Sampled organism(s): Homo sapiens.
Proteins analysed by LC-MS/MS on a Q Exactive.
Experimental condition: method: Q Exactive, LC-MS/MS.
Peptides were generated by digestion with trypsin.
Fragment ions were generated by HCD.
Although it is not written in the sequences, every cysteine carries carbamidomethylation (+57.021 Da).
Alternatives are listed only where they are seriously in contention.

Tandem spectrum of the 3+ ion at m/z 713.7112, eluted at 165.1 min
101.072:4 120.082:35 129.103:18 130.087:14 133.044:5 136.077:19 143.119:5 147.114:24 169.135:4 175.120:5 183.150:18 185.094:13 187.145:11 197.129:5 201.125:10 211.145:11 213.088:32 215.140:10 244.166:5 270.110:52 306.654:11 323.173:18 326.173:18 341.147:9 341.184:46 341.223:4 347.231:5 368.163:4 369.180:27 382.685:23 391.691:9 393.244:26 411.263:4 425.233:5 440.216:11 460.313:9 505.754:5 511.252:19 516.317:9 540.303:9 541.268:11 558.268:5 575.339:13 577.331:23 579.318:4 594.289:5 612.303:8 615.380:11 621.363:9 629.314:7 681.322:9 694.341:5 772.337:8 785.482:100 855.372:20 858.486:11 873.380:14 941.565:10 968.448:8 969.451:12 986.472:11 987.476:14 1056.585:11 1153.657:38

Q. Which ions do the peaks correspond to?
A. y7 (785.48); internal PDG (270.11); y11 (1153.66); internal PD (213.09); internal PDGV (369.18); y7(2+) (393.24); y1 (147.11); y11(2+) (577.33); b8-H2O (855.37); b5 (511.25); internal IP-CO (183.15); internal IPD (326.17); y1-H2O (129.10); y1-NH3 (130.09); b9 M+1 (987.48); b8 (873.38); y5 (575.34); internal PD-CO (185.09); b9-NH3 (969.45); internal TI-CO (187.15); internal PENV (440.22); b9 (986.47); internal PENVT (541.27); internal IP (211.15); y10 (1056.59); internal VT (201.13); internal TI (215.14); y9 (941.57); y4 (460.31); internal PEN (341.15); internal PIDIT (540.30); b6 (612.30); b7 (772.34); b9-H2O (968.45); y3 (347.23); imm. C(cam) (133.04); b6-H2O (594.29); internal VP (197.13); internal PDGVPI (579.32); internal VP-CO (169.14)

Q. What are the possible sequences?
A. APENVTCTIPDGVPIDITVK
Conf.: 0.99

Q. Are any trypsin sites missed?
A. None.

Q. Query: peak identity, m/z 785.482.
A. What appears at m/z 785.482 is y7, namely the last 7 residues (PIDITVK), charge 1+.

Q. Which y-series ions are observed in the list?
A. y1, y3, y4, y5, y7, y9, y10 and y11.